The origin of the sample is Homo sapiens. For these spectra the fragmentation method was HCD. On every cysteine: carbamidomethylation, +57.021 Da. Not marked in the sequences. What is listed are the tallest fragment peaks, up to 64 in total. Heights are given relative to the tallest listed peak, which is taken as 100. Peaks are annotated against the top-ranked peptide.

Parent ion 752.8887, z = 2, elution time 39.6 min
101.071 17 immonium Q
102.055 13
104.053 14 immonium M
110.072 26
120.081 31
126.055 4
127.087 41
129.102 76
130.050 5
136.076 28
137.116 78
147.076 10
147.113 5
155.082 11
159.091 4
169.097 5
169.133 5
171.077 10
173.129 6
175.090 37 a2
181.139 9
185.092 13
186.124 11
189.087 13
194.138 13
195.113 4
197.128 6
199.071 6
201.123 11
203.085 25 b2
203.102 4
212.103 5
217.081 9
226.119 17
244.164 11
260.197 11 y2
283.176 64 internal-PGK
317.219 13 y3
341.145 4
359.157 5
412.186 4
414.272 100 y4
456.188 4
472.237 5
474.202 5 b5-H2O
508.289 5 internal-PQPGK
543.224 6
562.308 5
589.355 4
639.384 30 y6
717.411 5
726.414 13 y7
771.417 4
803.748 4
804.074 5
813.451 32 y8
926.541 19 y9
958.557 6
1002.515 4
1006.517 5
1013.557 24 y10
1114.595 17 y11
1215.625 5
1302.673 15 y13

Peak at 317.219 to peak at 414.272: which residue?
Observed difference: 97.053. Matching residue: proline (P). Residue mass: 97.053.

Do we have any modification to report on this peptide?
None.

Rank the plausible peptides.
AMSTTSISSPQPGKL (confidence 0.99)

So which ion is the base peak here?
m/z 414.272 is labelled y4, which refers to the last 4 residues (PGKL), charge 1+.

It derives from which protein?
Drebrin-like protein (DBNL, Q9UJU6), residues 267 to 281.